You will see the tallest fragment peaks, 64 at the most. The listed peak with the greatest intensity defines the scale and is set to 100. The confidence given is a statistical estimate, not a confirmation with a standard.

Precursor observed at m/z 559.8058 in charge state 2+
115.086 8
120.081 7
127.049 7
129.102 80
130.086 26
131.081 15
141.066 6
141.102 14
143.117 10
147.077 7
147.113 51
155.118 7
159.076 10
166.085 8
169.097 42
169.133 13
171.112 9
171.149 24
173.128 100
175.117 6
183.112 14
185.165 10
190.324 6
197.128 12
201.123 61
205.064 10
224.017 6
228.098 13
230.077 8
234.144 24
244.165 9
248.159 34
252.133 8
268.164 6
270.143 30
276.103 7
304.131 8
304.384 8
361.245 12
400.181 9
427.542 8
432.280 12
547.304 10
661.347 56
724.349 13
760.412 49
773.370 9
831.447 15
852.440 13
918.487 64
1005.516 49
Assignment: ISSAVNDALTK
Reliability: 99%
Theoretical neutral mass: 1117.5979 Da; Error: -0.8 ppm; Explained intensity: 70%; Bonds covered: 10 of 10; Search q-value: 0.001; Protein: Band 7 domain-containing protein (PCOR1329_LOCUS466, A0ABN9P7D4); Measured neutral mass: 1117.597 Da
Peak identities: y1 147.11, y2 248.16, y3 361.25, y4 432.28, y5 547.30, y6 661.35, y7 760.41, y8 831.45, y9 918.49, y10 1005.52, b2 201.12, y1-H2O 129.10, y1-NH3 130.09, b2-H2O 183.11, b3-H2O 270.14, a2 173.13, int. SA-CO 131.08, int. SA-H2O 141.07, int. AV-CO 143.12, int. SA 159.08, int. AV 171.11, int. ND 230.08, int. AVND 400.18

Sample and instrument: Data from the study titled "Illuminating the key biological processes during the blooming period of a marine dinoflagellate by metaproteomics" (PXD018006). Species: Prorocentrum donghaiense. Sample details: material: cells (field phytoplankton); setting: coastal sea, dinoflagellate bloom area; extract: tryptic peptides, high-pH reversed-phase fraction. Enzymatic digestion was performed using trypsin. Instrument: Q Exactive HF (fragmentation by HCD).